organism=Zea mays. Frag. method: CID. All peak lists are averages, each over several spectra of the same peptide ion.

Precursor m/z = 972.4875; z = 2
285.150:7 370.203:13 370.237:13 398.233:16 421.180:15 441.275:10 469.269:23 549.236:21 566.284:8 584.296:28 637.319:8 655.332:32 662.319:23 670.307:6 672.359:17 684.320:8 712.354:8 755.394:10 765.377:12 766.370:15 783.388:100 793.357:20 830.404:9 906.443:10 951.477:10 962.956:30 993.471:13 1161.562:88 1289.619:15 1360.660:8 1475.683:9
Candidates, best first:
1. VGGALADAQPASLMLQC[Carbamidomethyl]NK, 0.99
Elemental formula: C81H138N24O27S2
Calculated mass: 1942.9605 Da
Matched intensity: 86%
Backbone bonds with an ion: 12 of 18
Explained peaks: 783.388 is b9+, 1161.562 is y10+, 655.332 is b8+, 584.296 is b7+, 469.269 is b6+, 662.319 is y5+, 549.236 is y4+, 793.357 is y6+, 398.233 is b5+, 421.180 is y3+, 1289.619 is y11+, 766.370 is b9-NH3+, 370.237 is a5+, 993.471 is y8+, 765.377 is b9-H2O+, 755.394 is a9+, 441.275 is a6+, 951.477 is b11+, 906.443 is y7+, 830.404 is y15++, 1475.683 is y13+, 637.319 is b8-H2O+, 566.284 is b7-H2O+, 1360.660 is y12+, 285.150 is b4+